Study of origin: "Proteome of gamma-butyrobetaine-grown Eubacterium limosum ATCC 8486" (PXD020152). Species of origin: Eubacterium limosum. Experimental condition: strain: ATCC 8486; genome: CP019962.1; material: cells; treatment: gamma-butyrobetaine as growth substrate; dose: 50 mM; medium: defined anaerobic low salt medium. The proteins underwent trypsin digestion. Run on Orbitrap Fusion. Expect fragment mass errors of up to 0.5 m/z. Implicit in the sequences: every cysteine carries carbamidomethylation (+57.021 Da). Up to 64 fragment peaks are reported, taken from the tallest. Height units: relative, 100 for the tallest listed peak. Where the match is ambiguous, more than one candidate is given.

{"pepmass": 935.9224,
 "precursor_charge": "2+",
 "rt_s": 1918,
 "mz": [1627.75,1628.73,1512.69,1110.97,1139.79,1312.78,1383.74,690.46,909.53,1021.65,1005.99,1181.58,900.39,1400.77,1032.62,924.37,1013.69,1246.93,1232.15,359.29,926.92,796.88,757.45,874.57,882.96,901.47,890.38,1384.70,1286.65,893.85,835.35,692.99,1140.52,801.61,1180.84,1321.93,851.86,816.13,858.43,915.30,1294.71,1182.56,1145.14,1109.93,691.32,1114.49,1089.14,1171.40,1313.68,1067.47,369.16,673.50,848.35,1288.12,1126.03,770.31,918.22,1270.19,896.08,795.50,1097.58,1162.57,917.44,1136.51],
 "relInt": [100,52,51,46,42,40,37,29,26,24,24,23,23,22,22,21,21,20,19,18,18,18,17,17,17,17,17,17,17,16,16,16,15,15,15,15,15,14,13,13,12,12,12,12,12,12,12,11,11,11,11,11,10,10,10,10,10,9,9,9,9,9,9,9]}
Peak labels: y3 +DPK (359.29); y7 (757.45); y8 +T (858.43); y9 +Y (1021.65); y10 +C (1181.58); y11 +M (1312.78); y12 +A (1383.74); b6 (690.46); b9 +CYT (1114.49); b10 +G (1171.40); b11 +D (1286.65); b13 +IL (1512.69); b14 +D (1627.75); y11-H2O (1294.71); p-H2O++ (926.92); b6 M+1 (691.32); y10 M+1 (1182.56); y11 M+1 (1313.68); y12 M+1 (1384.70); b14 M+1 (1628.73)
ID: VCEVAMCYTGDILDPK (0.99)
PTMs: only the fixed ones
Chemical formula: C79H127N19O27S3
Matched intensity: 43%
Cleavages seen: 10 of 15